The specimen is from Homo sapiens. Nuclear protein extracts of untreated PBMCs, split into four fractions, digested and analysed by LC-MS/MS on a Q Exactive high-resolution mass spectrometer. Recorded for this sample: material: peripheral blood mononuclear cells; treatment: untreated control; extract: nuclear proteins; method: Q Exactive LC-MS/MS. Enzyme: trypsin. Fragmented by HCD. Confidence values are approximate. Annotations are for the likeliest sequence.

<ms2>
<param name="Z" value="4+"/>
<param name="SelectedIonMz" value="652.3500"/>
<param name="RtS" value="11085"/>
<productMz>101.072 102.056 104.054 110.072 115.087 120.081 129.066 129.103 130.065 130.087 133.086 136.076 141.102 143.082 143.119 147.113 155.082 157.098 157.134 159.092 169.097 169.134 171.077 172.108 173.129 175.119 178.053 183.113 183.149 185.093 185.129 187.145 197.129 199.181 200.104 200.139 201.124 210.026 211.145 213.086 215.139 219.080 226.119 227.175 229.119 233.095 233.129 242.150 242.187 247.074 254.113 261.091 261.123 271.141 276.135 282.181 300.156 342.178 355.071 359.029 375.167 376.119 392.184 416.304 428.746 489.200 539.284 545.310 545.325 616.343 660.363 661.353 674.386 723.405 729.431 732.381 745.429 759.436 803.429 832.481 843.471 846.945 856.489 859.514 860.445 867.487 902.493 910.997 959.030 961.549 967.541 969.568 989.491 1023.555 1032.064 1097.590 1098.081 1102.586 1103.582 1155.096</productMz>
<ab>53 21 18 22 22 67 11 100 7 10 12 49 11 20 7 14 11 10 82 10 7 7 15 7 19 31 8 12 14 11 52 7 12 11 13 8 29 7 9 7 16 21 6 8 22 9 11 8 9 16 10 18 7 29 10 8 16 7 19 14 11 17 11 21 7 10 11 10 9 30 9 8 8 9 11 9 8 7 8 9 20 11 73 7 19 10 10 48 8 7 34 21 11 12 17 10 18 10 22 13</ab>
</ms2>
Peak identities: 147.113 = y1 | 416.304 = y3 | 674.386 = y5 | 803.429 = y6 | 860.445 = y7 | 989.491 = y8 | 1102.586 = y9 | 867.487 = y14++ | 910.997 = y15++ | 967.541 = y16++ | 1032.064 = y17++ | 1097.590 = y18++ | 1155.096 = y19++ | 185.129 = b2 | 902.493 = b16++ | 129.103 = y1-H2O | 130.087 = y1-NH3 | 242.187 = y2-H2O | 200.139 = y3-NH3++ | 959.030 = y16-NH3++ | 1023.555 = y17-NH3++ | 157.134 = a2 | 300.156 = int(ALD) | 376.119 = int(DME) | 489.200 = int(LDME) | 102.056 = imm. E | 104.054 = imm. M | 136.076 = imm. Y
Proposed peptide: LALDMEISAYRKLLEGEEERLK, 99%
Formula: C114H192N30O37S
Precursor error: -2.9 ppm
Protein: Lamin-B1 (LMNB1, P20700)
Protein's organism: Homo sapiens
Order not shown by the fragments: L1-A2, A9-L13, R20-L21